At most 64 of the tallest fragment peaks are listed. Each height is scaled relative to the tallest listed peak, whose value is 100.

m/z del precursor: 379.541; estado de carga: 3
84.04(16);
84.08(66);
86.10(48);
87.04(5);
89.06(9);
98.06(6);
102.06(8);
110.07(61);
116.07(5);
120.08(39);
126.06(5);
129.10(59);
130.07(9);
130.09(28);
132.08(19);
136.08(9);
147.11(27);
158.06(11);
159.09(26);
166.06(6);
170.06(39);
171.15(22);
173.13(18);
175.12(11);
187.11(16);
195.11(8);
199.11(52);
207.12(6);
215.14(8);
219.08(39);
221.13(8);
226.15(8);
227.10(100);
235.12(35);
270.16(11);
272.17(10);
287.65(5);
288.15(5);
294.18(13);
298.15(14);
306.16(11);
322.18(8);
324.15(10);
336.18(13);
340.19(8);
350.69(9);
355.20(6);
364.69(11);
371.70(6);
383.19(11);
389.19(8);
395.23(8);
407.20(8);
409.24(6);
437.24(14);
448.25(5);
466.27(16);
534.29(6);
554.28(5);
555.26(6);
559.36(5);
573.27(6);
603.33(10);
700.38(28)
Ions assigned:
y1: 147.11
y2: 294.18
y3: 395.23
y4: 466.27
y5: 603.33
y6: 700.38
y6++: 350.69
b2: 195.11
b3: 324.15
b4: 437.24
b5: 534.29
b6++: 336.18
b7++: 371.70
y1-H2O: 129.10
y1-NH3: 130.09
y4-H2O: 448.25
a4: 409.24
internal PHA: 306.16
internal PEI: 340.19
internal PHAT: 407.20
immonium E-H2O: 84.04
immonium K-NH3: 84.08
immonium L/I: 86.10
immonium E: 102.06
immonium H: 110.07
immonium F: 120.08
Putative IDs: {"PPEIPHATFK": "99%"}
Mods: none
Calculated mass: 1135.6026 Da
Explained intensity: 48%
Bonds covered: 8 of 9
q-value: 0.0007
From protein: Interleukin-2 receptor subunit alpha (IL2RA, P01589)
Protein positions: 28-37
Protein's organism: Homo sapiens
Peptide ends: one end was not made by the enzyme

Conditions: The sample under study is from Homo sapiens. The digesting enzyme was trypsin. Acquisition: HCD on Q Exactive.